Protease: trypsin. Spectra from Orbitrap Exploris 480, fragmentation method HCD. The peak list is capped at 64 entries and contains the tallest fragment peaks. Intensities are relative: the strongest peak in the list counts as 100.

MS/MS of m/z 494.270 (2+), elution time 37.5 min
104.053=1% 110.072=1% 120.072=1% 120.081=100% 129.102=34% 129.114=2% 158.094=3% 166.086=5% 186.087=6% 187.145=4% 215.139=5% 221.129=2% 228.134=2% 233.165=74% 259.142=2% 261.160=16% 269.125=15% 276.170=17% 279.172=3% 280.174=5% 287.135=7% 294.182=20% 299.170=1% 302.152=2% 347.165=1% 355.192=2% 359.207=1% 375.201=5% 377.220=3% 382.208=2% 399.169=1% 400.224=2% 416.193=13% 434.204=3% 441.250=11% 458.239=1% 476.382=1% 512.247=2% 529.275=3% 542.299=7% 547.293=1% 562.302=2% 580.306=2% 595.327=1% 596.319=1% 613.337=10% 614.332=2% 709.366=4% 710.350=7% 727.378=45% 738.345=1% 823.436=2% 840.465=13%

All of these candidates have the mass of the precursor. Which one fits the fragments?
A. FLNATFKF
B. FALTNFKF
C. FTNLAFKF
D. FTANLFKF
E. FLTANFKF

A (FLNATFKF). b and y ions matched in the spectrum: 10 for A, 5 for B, 5 for C, 6 for D and 7 for E.

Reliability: 99%
Assigned peaks: Imm-F (120.081), a2+ (233.165), y6+ (727.378), y2+ (294.182), y2-H2O+ (276.170), b2+ (261.160), NAT-H2O internal (269.125), y7+ (840.465), y3+ (441.250), y5+ (613.337), y4+ (542.299), y6-NH3+ (710.350), NAT internal (287.135), NA internal (186.087), y1+ (166.086), b3+ (375.201), y6-H2O+ (709.366), TFK internal (377.220), NA-CO internal (158.094), b5-H2O+ (529.275), NATF internal (434.204), LN internal (228.134), y7-NH3+ (823.436), y6-H2O++ (355.192), y5-H2O+ (595.327), TFK-H2O internal (359.207), b5+ (547.293), LNA internal (299.170)